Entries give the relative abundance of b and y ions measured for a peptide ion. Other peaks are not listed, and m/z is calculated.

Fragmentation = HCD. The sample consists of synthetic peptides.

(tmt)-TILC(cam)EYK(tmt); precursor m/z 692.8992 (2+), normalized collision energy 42
331.22:1000 <b1> / 376.28:400 <y1> / 444.30:550 <b2> / 539.34:300 <y2>
557.39:240 <b3> / 668.38:110 <y3> / 717.42:110 <b4> / 828.41:180 <y4>
846.46:120 <b5> / 941.50:120 <y5> / 1009.52:30 <b6> / 1054.58:50 <y6>

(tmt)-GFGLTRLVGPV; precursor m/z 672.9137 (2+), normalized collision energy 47
118.09:10 <y1> / 215.14:1000 <y2> / 272.16:400 <y3> / 287.19:370 <b1>
371.23:20 <y7²⁺> / 431.26:320 <b6²⁺> / 434.26:260 <b2> / 487.80:30 <b7²⁺>
491.28:760 <b3> / 565.85:20 <b9²⁺> / 604.37:770 <b4> / 640.41:90 <y6>
705.41:310 <b5> / 741.46:50 <y7> / 854.55:20 <y8> / 861.51:20 <b6>
911.57:70 <y9> / 1058.64:40 <y10>

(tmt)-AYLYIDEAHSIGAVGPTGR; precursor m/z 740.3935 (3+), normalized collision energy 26
175.12:140 <y1> / 464.27:180 <b2> / 487.26:440 <y5> / 526.29:580 <y11²⁺>
561.80:270 <y12²⁺> / 626.33:300 <y13²⁺> / 653.34:900 <b9²⁺> / 696.85:990 <b10²⁺>
714.39:920 <y8> / 753.40:340 <b11²⁺> / 781.91:320 <b12²⁺> / 817.42:370 <b13²⁺>
827.47:480 <y9> / 866.96:230 <b14²⁺> / 914.51:1000 <y10> / 968.53:260 <b6>
1097.57:250 <b7> / 1168.61:340 <b8>